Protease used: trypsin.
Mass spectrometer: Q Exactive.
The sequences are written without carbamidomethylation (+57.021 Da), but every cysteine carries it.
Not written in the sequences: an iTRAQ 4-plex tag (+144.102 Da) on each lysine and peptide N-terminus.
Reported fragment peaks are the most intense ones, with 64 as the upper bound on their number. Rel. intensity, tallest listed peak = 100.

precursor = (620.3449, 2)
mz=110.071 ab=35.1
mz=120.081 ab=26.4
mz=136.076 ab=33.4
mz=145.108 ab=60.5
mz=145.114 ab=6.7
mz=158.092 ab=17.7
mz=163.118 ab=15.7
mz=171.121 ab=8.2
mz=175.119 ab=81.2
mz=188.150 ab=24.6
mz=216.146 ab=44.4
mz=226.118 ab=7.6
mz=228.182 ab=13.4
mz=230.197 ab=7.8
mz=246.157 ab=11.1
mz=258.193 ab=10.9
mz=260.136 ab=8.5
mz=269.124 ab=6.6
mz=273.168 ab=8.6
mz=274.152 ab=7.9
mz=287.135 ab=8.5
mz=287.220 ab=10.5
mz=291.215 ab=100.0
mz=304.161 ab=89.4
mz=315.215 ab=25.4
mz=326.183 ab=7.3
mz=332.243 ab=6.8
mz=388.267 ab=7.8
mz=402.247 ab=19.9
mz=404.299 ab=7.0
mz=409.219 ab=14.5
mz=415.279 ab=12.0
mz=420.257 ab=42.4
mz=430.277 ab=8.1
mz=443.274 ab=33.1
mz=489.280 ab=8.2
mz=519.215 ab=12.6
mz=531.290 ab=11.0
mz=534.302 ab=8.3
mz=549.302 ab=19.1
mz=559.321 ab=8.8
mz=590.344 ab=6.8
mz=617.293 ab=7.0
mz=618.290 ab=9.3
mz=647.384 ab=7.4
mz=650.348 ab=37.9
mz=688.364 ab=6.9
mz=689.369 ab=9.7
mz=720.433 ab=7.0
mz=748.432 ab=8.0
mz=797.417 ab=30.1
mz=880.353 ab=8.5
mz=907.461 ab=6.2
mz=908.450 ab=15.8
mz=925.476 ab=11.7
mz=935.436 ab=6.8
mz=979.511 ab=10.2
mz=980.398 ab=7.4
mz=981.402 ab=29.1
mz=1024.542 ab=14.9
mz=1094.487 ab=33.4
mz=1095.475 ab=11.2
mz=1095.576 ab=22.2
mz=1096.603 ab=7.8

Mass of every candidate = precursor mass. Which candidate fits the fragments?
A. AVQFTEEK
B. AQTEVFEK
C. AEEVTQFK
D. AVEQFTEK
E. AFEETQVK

A: AVQFTEEK. Compare the matched b and y ions: 11 for A, 4 for B, 3 for C, 6 for D and 4 for E.

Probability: 99%
Fragment assignments:
| m/z | ion |
|---|---|
| 120.081 | imm. F |
| 145.108 | cleaved tag |
| 188.150 | a1 |
| 216.146 | b1 |
| 287.220 | a2 |
| 291.215 | y1 |
| 315.215 | b2 |
| 402.247 | y2-H2O |
| 415.279 | a3 |
| 420.257 | y2 |
| 443.274 | b3 |
| 531.290 | y3-H2O |
| 549.302 | y3 |
| 590.344 | b4 |
| 650.348 | y4 |
| 797.417 | y5 |
| 907.461 | y6-H2O |
| 908.450 | y6-NH3 |
| 925.476 | y6 |
| 1024.542 | y7 |